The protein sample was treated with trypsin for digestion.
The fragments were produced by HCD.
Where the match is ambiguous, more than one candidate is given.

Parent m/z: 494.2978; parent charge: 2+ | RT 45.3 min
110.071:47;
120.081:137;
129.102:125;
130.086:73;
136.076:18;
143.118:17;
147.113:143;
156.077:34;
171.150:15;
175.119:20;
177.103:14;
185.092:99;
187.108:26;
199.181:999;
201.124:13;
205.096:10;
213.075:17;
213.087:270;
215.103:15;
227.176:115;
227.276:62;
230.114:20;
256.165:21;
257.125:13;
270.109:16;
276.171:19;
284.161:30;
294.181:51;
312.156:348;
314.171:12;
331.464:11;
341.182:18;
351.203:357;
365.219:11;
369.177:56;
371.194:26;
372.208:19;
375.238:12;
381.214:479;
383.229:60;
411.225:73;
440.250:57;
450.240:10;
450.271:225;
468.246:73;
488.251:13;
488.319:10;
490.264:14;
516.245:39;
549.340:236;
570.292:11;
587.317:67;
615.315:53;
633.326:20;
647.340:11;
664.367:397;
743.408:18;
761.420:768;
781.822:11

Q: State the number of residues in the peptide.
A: It contains 9 residues.

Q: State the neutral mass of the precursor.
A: Subtract 1.00728 from the m/z and multiply the result by 2: 986.581 Da.

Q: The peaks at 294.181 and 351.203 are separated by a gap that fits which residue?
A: The observed gap, 57.022, agrees with the residue mass of glycine (G), 57.021.

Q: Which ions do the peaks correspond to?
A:
* 147.113 = y1 +K
* 294.181 = y2 +F
* 351.203 = y3 +G
* 450.271 = y4 +V
* 549.340 = y5 +V
* 664.367 = y6 +D
* 761.420 = y7 +P
* 381.214 = y7 2+
* 227.176 = b2 +LI
* 129.102 = y1-H2O
* 130.086 = y1-NH3
* 276.171 = y2-H2O
* 647.340 = y6-NH3
* 743.408 = y7-H2O
* 372.208 = y7-H2O 2+
* 199.181 = a2
* 177.103 = internal GF-CO
* 185.092 = internal PD-CO
* 187.108 = internal DV-CO
* 205.096 = internal GF
* 213.087 = internal PD
* 215.103 = internal DV
* 256.165 = internal VVG
* 312.156 = internal PDV
* 314.171 = internal DVV
* 371.194 = internal DVVG
* 411.225 = internal PDVV
* 468.246 = internal PDVVG
* 615.315 = internal PDVVGF
* 120.081 = imm(F)

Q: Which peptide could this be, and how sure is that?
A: LIPDVVGFK
Confidence: 0.99
Also possible: nothing close